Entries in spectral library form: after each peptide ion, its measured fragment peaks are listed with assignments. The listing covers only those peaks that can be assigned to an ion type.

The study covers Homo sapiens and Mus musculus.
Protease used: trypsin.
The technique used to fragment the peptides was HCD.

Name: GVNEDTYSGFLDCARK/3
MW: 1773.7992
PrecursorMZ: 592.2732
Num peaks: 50
120.081 21 Imm-F
129.102 100 a2
130.086 3 y1-NH3
136.076 30 Imm-Y
147.113 5 y1
157.097 20 b2
189.087 2 int(DT-CO)
199.071 4 int(DT-H2O)
216.098 10 int(NE-CO)
217.080 5 int(DT)
226.082 6 int(NE-H2O)
227.065 2 int(ED-H2O)
237.123 6 int(TY-CO)
244.093 14 int(NE)
245.076 2 int(ED)
251.102 2 int(YS)
265.119 2 int(TY)
271.140 5 b3
292.129 2 int(SGF)
303.212 1 y2
328.115 3 int(EDT-H2O)
346.124 3 int(EDT)
353.188 4 y6 2+
359.118 6 int(NED)
374.248 2 y3
455.236 3 y8 2+
460.167 5 int(NEDT)
477.260 13 y4
498.750 9 y9 2+
574.279 2 y5-H2O
580.281 8 y10 2+
621.797 2 y11-H2O 2+
630.806 8 y11 2+
679.318 2 y12-H2O 2+
679.806 2 y12-NH3 2+
688.319 11 y12 2+
705.371 21 y6
743.834 4 y13-H2O 2+
752.840 5 y13 2+
800.849 2 y14-H2O 2+
801.351 5 y14-NH3 2+
809.862 10 y14 2+
850.382 1 y15-H2O 2+
852.442 9 y7
909.461 28 y8
978.485 3 y9-H2O
996.492 42 y9
1159.555 15 y10
1260.598 7 y11
1375.632 6 y12
Confidence: firm, 99%

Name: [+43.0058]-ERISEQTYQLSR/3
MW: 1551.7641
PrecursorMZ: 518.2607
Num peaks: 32
136.076 100 Imm-Y
145.061 5 a1
173.055 7 b1
175.119 26 y1
199.071 6 int(SE-H2O)
217.082 8 int(SE)
243.145 8 y4-H2O 2+
245.125 5 y2-NH3
262.152 30 y2
292.129 6 int(YQ)
329.154 14 b2
375.235 47 y3
435.706 6 b7-NH3 2+
439.236 6 y7-H2O 2+
442.244 14 b3
485.280 10 y4-H2O
486.267 28 y4-NH3
503.294 77 y4
511.262 9 b4-H2O
529.273 21 b4
630.323 12 a5
658.312 58 b5
666.357 55 y5
767.404 33 y6
769.349 6 b6-NH3
786.373 37 b6
859.429 11 a7
869.412 22 b7-H2O
870.400 12 b7-NH3
878.442 5 y7-NH3
887.426 22 b7
1050.491 5 b8
Confidence: good, 85%

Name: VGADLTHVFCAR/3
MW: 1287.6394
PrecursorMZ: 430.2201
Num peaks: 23
110.071 42 Imm-H
112.087 6 Imm-R-NH3
120.081 80 Imm-F
129.102 51 a2
129.112 5 Imm-R
157.096 21 b2
158.093 6 y1-NH3
175.119 31 y1
244.092 30 int(GAD)
349.167 5 y3
366.684 34 y6 2+
417.207 13 y7 2+
473.751 11 y8 2+
496.234 55 y4
531.258 9 y9 2+
566.783 13 y10 2+
586.296 6 y11-H2O 2+
595.296 100 y5
732.361 56 y6
815.398 5 y7-H2O
833.406 42 y7
946.489 11 y8
1061.517 5 y9
Confidence: firm, 99%